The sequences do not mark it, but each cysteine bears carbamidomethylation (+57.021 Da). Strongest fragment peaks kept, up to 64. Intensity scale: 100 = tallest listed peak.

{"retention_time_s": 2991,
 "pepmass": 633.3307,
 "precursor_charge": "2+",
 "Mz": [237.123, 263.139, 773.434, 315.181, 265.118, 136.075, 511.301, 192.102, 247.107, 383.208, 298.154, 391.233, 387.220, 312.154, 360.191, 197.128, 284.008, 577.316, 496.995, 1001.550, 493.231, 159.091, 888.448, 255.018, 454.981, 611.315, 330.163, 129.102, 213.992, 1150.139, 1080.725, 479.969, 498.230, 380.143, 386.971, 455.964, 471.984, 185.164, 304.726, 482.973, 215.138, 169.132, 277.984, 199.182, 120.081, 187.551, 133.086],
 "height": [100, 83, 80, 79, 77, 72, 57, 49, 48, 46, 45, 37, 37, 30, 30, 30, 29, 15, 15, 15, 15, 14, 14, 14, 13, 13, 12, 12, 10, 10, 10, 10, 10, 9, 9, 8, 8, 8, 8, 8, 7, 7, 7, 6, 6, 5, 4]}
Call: YTLDPVWKPF
Reliability: 99%
Other possibilities: none close
PTMs: none
Molecular formula: C64H88N12O15
Precursor mass error: -1.9 ppm
Share of listed intensity explained: 74%
Stretches of unproven order: Y1-T2, P5-V6, P9-F10
Marked peaks: [(120.081, "immonium F"), (136.075, "immonium Y"), (159.091, "immonium W"), (169.132, "int PV-CO"), (197.128, "int PV"), (215.138, "int TL"), (237.123, "a2"), (247.107, "b2-H2O"), (263.139, "y2"), (265.118, "b2"), (312.154, "int DPV"), (315.181, "int WK"), (330.163, "int TLD"), (360.191, "b3-H2O"), (383.208, "int PVW"), (387.220, "y6 2+"), (391.233, "y3"), (493.231, "b4"), (511.301, "int PVWK"), (577.316, "y4"), (773.434, "y6"), (888.448, "y7"), (1001.550, "y8")]

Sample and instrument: The origin of the sample is Homo sapiens. Fragmentation | HCD.